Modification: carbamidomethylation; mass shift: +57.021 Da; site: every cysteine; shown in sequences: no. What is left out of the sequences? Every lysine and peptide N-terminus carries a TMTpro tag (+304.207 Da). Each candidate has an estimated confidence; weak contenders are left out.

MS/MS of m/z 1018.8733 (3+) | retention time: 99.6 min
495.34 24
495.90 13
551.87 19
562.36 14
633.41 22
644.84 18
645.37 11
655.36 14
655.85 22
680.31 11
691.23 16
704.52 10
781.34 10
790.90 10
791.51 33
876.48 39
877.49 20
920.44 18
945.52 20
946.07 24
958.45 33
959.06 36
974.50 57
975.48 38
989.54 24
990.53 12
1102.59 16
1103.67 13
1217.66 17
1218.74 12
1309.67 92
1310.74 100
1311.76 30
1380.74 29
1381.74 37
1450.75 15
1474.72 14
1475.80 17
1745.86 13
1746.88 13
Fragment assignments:
* 877.49 = y7
* 974.50 = y8 +P
* 1309.67 = y11 +PTH
* 655.85 = y11²⁺
* 1380.74 = y12 +A
* 790.90 = y14²⁺ +SL
* 562.36 = b3 +SVA
* 633.41 = b4 +A
* 704.52 = b5 +A
* 876.48 = b7 +GD
* 989.54 = b8 +I
* 495.34 = b8²⁺
* 1102.59 = b9 +I
* 551.87 = b9²⁺
* 1217.66 = b10 +D
* 644.84 = b11²⁺ +A
* 1474.72 = b13 +AD
* 781.34 = b14²⁺ +S
* 1745.86 = b16 +LA
* 1310.74 = b24²⁺
* 1475.80 = y13-H2O
* 975.48 = y8 M+1
* 990.53 = b8 M+1
* 1103.67 = b9 M+1
* 1218.74 = b10 M+1
* 1746.88 = b16 M+1
Top hit: SVAAAGDIIDAADSLAPTHPELAEFLR, probability 99%
Formula: C129[13C]7H217N33[15N]2O44
Calculated mass: 3053.5994 Da
Error: -0.4 ppm
Cleavages seen: 15 of 26

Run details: Organism of origin: Streptomyces formicae. Cleaved with trypsin. MS2 spectra: CID, acquired on Orbitrap Eclipse. Fragments were measured at unit resolution, so match them within 0.5 m/z.